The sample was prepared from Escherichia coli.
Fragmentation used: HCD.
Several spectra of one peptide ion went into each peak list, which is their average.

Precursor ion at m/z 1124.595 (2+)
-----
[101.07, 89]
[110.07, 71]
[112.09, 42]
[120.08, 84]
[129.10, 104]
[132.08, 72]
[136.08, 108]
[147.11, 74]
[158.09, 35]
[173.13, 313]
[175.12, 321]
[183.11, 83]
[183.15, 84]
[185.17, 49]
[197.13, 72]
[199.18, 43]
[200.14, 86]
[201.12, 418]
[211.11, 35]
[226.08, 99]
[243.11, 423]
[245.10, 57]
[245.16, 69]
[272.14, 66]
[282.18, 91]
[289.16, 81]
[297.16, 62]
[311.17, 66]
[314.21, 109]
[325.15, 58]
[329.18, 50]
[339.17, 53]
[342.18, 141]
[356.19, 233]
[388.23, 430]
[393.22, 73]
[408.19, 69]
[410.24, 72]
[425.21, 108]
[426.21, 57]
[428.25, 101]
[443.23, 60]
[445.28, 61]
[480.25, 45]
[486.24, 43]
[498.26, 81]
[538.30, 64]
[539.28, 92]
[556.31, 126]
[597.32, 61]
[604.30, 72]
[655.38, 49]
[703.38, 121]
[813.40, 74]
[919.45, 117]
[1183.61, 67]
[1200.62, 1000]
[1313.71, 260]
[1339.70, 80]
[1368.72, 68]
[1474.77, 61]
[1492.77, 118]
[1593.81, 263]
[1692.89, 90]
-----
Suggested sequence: TVINQVTY(+15.99)LPIASEVTDVNR (confidence 99%)
Mods: oxidation on Y8
Molecular formula: C98H162N26O34
Monoisotopic mass: 2247.1747 Da
Intensity explained: 76%
Protein match: Periplasmic oligopeptide-binding protein OppA (oppA, P23843)
Residues whose order the peaks leave open: T1-V2, P10-A12, S13-E14, T16-D17
What each peak is: [(101.07, "Q immonium"), (112.09, "R-17 immonium"), (136.08, "Y immonium"), (158.09, "y(1)-17"), (173.13, "a(2)"), (175.12, "y(1)"), (183.11, "b(2)-18"), (201.12, "b(2)"), (243.11, "internal-NQ"), (272.14, "y(2)-17"), (282.18, "internal-PIA"), (289.16, "y(2)"), (311.17, "internal-QVT-18"), (314.21, "b(3)"), (329.18, "internal-QVT"), (342.18, "internal-NQV"), (356.19, "internal-INQ"), (388.23, "y(3)"), (410.24, "b(4)-18"), (428.25, "b(4)"), (443.23, "internal-NQVT"), (486.24, "y(4)-17"), (498.26, "internal-PIASE"), (538.30, "b(5)-18"), (539.28, "b(5)-17"), (556.31, "b(5)"), (597.32, "internal-PIASEV"), (604.30, "y(5)"), (655.38, "b(6)"), (703.38, "y(6)"), (919.45, "y(8)"), (1200.62, "y(11)"), (1313.71, "y(12)"), (1474.77, "y(13)-18"), (1492.77, "y(13)"), (1593.81, "y(14)"), (1692.89, "y(15)")]